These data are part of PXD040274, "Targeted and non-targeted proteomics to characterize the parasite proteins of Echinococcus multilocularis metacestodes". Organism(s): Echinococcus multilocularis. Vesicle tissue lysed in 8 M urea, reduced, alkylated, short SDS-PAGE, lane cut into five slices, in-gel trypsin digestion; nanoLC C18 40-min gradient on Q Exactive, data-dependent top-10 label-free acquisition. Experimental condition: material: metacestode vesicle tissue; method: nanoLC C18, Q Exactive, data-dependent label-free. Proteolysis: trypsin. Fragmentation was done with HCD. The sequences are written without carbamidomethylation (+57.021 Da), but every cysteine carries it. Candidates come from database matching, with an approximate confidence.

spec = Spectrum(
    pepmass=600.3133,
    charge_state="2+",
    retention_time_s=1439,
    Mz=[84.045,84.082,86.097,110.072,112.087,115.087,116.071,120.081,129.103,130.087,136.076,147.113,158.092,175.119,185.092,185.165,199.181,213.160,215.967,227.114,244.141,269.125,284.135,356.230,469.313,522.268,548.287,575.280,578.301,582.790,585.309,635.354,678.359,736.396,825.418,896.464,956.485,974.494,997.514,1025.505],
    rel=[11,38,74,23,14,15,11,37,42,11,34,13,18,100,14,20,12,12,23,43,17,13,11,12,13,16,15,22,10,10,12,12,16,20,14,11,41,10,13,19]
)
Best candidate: SRGYTLFAER
Confidence: confident
Mods: none
Chemical formula: C53H82N16O16
Matched intensity: 60%
Cleavages seen: 6 of 9
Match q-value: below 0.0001
Peak annotations:
  175.119 y1
  86.097 Imm-L/I
  227.114 b2-17
  956.485 y8
  120.081 Imm-F
  136.076 Imm-Y
  736.396 y6
  1025.505 b9
  158.092 y1-17
  244.141 b2
  678.359 b6
  522.268 y4
  548.287 y9-17(2+)
  112.087 Imm-R-17
  997.514 a9
  635.354 y5
  84.045 Imm-E-18
  284.135 b3-17
  896.464 b8